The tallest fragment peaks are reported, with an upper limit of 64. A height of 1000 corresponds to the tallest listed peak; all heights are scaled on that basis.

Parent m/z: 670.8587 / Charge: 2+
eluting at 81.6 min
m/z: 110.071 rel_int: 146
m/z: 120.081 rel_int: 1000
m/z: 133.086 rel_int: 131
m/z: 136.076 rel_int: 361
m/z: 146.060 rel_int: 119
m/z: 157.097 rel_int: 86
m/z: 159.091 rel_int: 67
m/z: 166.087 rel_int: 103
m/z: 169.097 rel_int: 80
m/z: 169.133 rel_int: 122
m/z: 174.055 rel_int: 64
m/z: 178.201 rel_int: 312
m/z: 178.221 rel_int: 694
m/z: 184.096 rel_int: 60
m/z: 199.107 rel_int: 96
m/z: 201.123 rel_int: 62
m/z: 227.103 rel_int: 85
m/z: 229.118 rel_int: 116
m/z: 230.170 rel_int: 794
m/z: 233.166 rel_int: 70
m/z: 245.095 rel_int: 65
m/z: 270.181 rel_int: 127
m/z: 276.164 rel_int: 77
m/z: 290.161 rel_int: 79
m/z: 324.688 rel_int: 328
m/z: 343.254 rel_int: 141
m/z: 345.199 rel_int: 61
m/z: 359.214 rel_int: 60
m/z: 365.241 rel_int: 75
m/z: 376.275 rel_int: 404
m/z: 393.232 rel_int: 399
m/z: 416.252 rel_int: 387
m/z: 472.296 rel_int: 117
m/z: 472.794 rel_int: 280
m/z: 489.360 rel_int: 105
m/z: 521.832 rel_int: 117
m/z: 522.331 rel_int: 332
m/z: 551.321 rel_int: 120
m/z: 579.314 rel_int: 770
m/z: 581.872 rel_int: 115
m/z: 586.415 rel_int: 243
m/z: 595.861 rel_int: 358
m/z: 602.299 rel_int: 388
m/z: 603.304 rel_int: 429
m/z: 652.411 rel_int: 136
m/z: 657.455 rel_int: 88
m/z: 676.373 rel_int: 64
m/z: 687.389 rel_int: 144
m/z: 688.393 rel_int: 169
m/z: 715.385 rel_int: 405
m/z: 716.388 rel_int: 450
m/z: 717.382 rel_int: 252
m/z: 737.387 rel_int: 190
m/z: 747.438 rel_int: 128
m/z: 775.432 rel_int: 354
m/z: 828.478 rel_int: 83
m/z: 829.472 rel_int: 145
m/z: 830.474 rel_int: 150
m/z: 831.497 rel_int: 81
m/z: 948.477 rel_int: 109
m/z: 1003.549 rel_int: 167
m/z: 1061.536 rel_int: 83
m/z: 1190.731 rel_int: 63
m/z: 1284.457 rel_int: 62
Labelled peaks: 120.081 imm. F; 136.076 imm. Y; 159.091 imm. W; 166.087 y1; 230.170 whole tag; 365.241 a1; 393.232 b1; 551.321 a2; 579.314 b2; 676.373 b3; 747.438 a4; 775.432 b4; 948.477 y8; 1003.549 b6
Call: [+229.1629]-YWPVLDATF
Est. probability: 0.98
PTMs: a TMT 6/10/11-plex tag on the N-terminus
Chemical formula: C64[13C]4H94N11[15N]O16
Calculated mass: 1339.7015 Da
Explained intensity: 33%
Bonds covered: 6 of 8
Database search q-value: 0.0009
Cleavage: one end was not made by the enzyme
Order not shown by the fragments: L5-D6, A7-T8

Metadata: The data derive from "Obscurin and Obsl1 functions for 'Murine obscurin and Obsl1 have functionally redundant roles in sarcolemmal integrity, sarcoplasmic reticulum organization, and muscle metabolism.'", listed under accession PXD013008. Sample from Mus musculus. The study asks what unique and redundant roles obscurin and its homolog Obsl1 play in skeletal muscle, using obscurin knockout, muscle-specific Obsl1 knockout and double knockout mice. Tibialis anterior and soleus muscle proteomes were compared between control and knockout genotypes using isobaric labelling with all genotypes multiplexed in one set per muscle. Enzyme used for proteolysis: trypsin. Measured on LTQ Orbitrap Elite (HCD).